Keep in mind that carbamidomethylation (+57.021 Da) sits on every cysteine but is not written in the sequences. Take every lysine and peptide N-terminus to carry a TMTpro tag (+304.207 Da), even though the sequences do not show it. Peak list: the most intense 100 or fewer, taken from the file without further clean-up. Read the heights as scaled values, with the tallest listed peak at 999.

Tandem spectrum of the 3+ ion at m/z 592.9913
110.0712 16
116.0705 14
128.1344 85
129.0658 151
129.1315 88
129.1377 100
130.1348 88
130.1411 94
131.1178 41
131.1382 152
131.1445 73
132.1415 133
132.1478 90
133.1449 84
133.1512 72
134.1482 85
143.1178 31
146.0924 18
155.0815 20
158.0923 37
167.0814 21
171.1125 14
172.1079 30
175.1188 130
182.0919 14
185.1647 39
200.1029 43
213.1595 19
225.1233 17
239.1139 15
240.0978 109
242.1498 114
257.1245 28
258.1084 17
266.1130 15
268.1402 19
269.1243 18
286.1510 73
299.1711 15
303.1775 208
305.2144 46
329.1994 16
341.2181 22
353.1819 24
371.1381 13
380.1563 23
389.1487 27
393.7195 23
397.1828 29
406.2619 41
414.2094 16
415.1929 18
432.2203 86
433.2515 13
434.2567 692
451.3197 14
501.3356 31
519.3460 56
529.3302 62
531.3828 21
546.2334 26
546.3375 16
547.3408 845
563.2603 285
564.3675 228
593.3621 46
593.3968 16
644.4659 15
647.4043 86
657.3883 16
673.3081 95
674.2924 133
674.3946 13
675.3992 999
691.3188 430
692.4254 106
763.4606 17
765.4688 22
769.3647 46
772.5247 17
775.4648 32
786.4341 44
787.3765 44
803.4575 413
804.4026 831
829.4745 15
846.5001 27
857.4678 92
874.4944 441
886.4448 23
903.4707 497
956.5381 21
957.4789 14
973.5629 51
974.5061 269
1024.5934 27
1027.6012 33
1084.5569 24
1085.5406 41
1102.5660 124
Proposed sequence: ELQQAVLQMEQR
Match probability: 99%
Error: -0.2 ppm; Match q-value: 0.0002; Species: Rattus norvegicus; Residues the ladder does not order: none
Assignments:
* 175.1188 = y1
* 303.1775 = y2
* 432.2203 = y3
* 563.2603 = y4
* 691.3188 = y5
* 804.4026 = y6
* 903.4707 = y7
* 974.5061 = y8
* 1102.5660 = y9
* 434.2567 = b1
* 547.3408 = b2
* 675.3992 = b3
* 803.4575 = b4
* 874.4944 = b5
* 973.5629 = b6
* 158.0923 = y1-NH3
* 286.1510 = y2-NH3
* 414.2094 = y3-H2O
* 415.1929 = y3-NH3
* 546.2334 = y4-NH3
* 673.3081 = y5-H2O
* 674.2924 = y5-NH3
* 787.3765 = y6-NH3
* 886.4448 = y7-NH3
* 957.4789 = y8-NH3
* 1084.5569 = y9-H2O
* 1085.5406 = y9-NH3
* 529.3302 = b2-H2O
* 657.3883 = b3-H2O
* 786.4341 = b4-NH3
* 857.4678 = b5-NH3
* 956.5381 = b6-NH3
* 406.2619 = a1
* 519.3460 = a2
* 647.4043 = a3
* 775.4648 = a4
* 846.5001 = a5
* 143.1178 = int AV-CO
* 171.1125 = int AV
* 172.1079 = int QA-CO
* 185.1647 = int VL-CO
* 200.1029 = int QA
* 213.1595 = int VL
* 240.0978 = int EQ-H2O
* 242.1498 = int LQ
* 257.1245 = int QQ
* 258.1084 = int EQ
* 299.1711 = int QAV
* 341.2181 = int VLQ
* 371.1381 = int QME-H2O
* 389.1487 = int QME
* 305.2144 = cleaved tag
* 128.1344 = tag reporter
* 129.1315 = tag reporter
* 129.1377 = tag reporter
* 130.1348 = tag reporter
* 130.1411 = tag reporter
* 131.1382 = tag reporter
* 131.1445 = tag reporter
* 132.1415 = tag reporter
* 132.1478 = tag reporter
* 133.1449 = tag reporter
* 133.1512 = tag reporter
* 134.1482 = tag reporter

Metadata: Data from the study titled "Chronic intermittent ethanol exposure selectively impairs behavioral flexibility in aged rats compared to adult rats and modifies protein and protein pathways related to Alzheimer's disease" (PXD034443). In terms of species, the sample is from Rattus norvegicus. Conditions of this sample: material: hippocampus; time: aged (70 weeks old at start); tmt mix: ethanol gavage and water gavage rats; fraction: 22. Protein cleavage by trypsin. Instrument: Q Exactive HF.